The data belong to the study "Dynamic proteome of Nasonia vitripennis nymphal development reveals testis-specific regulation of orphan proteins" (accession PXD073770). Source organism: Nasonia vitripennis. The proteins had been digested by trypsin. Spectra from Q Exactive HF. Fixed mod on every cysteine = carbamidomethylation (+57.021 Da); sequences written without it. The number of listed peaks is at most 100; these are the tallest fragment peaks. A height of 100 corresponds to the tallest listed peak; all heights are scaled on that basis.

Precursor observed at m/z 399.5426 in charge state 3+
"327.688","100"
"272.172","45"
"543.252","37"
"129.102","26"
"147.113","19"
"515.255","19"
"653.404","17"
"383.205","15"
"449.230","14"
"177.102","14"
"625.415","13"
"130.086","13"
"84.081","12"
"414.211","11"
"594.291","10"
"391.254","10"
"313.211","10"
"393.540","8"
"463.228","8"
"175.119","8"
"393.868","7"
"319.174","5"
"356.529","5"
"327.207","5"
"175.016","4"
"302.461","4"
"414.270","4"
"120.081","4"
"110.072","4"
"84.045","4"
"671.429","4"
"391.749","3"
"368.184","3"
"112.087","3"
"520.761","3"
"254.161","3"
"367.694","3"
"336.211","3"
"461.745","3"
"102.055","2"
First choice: EQREPREPR
Estimated confidence: 0.95
Molecular formula: C48H81N19O17 | Error: +0.2 ppm | Intensity explained: 59% | Stretches of unproven order: Q2-R3, P5-E7
Interpreted peaks:
y5 2+	327.688
y2	272.172
b4	543.252
a4	515.255
y3-H2O	383.205
b3	414.211
p-H2O 3+	393.540
b7 2+	463.228
y1	175.119
p-NH3 3+	393.868
y5-NH3 2+	319.174
y8 3+	356.529
imm. E-H2O	84.045
imm. R-NH3	112.087
y2-H2O	254.161
y7-NH3 2+	461.745
a1	102.055